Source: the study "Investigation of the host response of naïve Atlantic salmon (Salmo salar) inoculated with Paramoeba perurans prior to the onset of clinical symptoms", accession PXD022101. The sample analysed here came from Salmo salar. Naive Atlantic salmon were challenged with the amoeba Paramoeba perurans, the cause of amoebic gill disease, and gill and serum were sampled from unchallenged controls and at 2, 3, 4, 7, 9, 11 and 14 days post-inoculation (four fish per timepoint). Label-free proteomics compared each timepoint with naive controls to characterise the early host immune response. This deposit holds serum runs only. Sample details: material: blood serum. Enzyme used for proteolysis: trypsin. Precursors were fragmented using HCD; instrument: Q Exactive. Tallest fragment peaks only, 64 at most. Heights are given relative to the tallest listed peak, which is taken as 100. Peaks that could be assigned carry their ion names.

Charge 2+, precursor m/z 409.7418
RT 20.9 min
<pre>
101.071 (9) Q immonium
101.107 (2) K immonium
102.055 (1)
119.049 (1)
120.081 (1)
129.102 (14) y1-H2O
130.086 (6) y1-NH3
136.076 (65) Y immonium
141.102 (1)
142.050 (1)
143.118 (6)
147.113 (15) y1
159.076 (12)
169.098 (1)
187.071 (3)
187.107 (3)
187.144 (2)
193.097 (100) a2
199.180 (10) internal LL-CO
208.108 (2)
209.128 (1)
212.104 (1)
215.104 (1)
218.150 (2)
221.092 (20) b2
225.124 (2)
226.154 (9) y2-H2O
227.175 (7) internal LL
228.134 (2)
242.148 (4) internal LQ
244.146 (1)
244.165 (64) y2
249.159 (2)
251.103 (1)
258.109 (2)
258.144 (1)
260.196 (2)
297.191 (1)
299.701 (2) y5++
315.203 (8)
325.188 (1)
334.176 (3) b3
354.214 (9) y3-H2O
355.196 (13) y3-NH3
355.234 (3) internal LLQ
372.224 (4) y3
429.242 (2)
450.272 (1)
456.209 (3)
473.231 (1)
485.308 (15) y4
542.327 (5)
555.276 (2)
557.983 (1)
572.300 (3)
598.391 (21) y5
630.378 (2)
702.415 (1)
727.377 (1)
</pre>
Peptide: GYLLQPK (prob. 0.98)
PTMs: none
Calculated mass: 817.4698 Da
Precursor mass error: -0.9 ppm
Matched intensity: 82%
Bonds covered: 5 of 6
Neutral mass: 817.469 Da
Order not fixed by the main ion series: G1-Y2
Looks chimeric with: KETNVLLNPAK (3+, m/z 409.57): y2 218.150, b2 258.144, y3 315.203, y4 429.242, y5 542.327, b5 572.300